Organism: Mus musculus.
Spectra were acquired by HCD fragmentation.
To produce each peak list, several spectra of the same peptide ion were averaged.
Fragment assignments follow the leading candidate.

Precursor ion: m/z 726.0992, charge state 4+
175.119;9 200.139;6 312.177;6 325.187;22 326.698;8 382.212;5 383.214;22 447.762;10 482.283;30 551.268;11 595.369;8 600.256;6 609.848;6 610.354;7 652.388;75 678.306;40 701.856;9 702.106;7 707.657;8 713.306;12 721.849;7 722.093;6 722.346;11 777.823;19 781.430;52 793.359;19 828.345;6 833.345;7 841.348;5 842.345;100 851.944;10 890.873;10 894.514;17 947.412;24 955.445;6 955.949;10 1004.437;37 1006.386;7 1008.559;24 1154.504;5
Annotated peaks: y1 +R at 175.119, y2 +H at 312.177, y3 +A at 383.214, y4 +V at 482.283, y5 +L at 595.369, y6 +G at 652.388, y6^2 at 326.698, y7 +E at 781.430, y8 +L at 894.514, y8^2 at 447.762, y9 +N at 1008.559, y11^2 +PL at 609.848, y15^2 at 851.944, b5 at 678.306, b9^2 at 600.256, b11^2 +PE at 713.306, b12^2 +E at 777.823, b13^2 +E at 842.345, b14^2 +P at 890.873, b15^2 +L at 947.412, b16^2 +N at 1004.437, y7-H2O^2 at 382.212, b9-H3PO4^2 at 551.268, b13-H3PO4^2 at 793.359, b13-H2O^2 at 833.345, b16-H3PO4^2 at 955.445, precursor-NH3^4 at 721.849, internal PLN at 325.187, y11^2 isotope at 610.354, precursor-NH3^4 isotope at 722.093, precursor-NH3^4 2nd isotope at 722.346, b16-H3PO4^2 isotope at 955.949
Possible identities:
1. (+144.10)-ETTSDPSRT(+79.97)PEEEPLNLEGLVAHR (about even)
2. (+144.10)-ETTSDPS(+79.97)RTPEEEPLNLEGLVAHR (less likely)
The doubt is over which residue is modified.
Source protein: Tensin-1 (Tns1, E9Q0S6); Location: 1007-1030; Species: Mus musculus